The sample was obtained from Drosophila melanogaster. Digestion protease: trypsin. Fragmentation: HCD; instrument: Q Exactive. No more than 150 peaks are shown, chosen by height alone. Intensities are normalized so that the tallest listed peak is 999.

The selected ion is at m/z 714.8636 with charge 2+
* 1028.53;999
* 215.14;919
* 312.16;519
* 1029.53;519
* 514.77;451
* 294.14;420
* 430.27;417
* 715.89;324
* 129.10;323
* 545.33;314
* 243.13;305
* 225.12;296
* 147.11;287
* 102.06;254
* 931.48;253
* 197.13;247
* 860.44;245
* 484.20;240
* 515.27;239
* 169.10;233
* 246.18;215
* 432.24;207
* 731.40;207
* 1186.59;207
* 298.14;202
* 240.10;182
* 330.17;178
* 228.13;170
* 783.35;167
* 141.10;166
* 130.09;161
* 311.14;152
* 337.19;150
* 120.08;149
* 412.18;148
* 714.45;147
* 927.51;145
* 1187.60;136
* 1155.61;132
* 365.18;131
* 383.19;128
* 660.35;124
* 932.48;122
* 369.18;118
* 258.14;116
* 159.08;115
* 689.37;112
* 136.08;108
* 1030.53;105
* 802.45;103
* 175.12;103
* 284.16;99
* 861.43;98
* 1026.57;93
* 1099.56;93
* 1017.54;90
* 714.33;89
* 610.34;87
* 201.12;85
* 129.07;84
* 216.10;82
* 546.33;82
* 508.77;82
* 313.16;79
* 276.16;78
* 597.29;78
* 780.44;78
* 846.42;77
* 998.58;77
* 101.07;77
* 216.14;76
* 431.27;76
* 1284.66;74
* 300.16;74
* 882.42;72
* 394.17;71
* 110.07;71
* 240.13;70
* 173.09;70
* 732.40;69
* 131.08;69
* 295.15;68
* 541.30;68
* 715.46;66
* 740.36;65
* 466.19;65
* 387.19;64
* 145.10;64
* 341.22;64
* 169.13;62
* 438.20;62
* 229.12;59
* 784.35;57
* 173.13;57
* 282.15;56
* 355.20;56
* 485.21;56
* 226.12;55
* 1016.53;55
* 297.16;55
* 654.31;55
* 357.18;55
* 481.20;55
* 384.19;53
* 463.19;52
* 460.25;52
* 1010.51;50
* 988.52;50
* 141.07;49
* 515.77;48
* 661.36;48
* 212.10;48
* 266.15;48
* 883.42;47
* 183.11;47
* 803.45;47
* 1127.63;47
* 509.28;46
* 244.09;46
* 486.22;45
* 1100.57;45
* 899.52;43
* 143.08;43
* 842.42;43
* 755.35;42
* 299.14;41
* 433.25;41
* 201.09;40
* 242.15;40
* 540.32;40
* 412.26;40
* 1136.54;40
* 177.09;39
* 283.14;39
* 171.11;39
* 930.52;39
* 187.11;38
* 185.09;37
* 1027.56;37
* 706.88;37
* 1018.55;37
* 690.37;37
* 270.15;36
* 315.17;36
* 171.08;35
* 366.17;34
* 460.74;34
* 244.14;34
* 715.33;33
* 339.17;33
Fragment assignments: 147.11 y1 +K; 246.18 y2 +V; 432.24 y4 +GE; 545.33 y5 +L; 660.35 y6 +D; 731.40 y7 +A; 860.44 y8 +E; 931.48 y9 +A; 1028.53 y10 +P; 514.77 y10++; 1099.56 y11 +A; 1186.59 y12 +S; 243.13 b2 +EL; 330.17 b3 +S; 129.10 y1-H2O; 130.09 y1-NH3; 842.42 y8-H2O; 1010.51 y10-H2O; 225.12 b2-H2O; 312.16 b3-H2O; 383.19 b4-H2O; 102.06 a1; 215.14 a2; 131.08 int. SA-CO; 141.07 int. SA-H2O; 141.10 int. AP-CO; 159.08 int. SA; 169.10 int. AP; 171.11 int. LG; 173.09 int. AE-CO; 173.13 int. LS-CO; 183.11 int. LS-H2O; 201.09 int. AE; 201.12 int. LS; 229.12 int. DL; 240.13 int. APA; 298.14 int. PAE; 300.16 int. ADL; 357.18 int. ADLG; 369.18 int. APAE; 484.20 int. PAEAD; 597.29 int. PAEADL; 216.14 a2 iso1; 244.14 b2 iso1; 299.14 int. PAE iso1; 313.16 b3-H2O iso1; 485.21 int. PAEAD iso1; 515.27 y10++ iso1; 515.77 y10++ iso2; 546.33 y5 iso1; 661.36 y6 iso1; 732.40 y7 iso1; 861.43 y8 iso1; 932.48 y9 iso1; 1029.53 y10 iso1; 1030.53 y10 iso2; 1100.57 y11 iso1; 1187.60 y12 iso1
Proposed sequence: ELSAPAEADLGEVK
How sure: 0.99
Alternatives: -
Chemical formula: C61H101N15O24
Theoretical neutral mass: 1427.7144 Da
Mass error: -1.2 ppm
Bonds covered: 11 of 13
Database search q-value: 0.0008
Residues the ladder does not order: E1-L2, G11-E12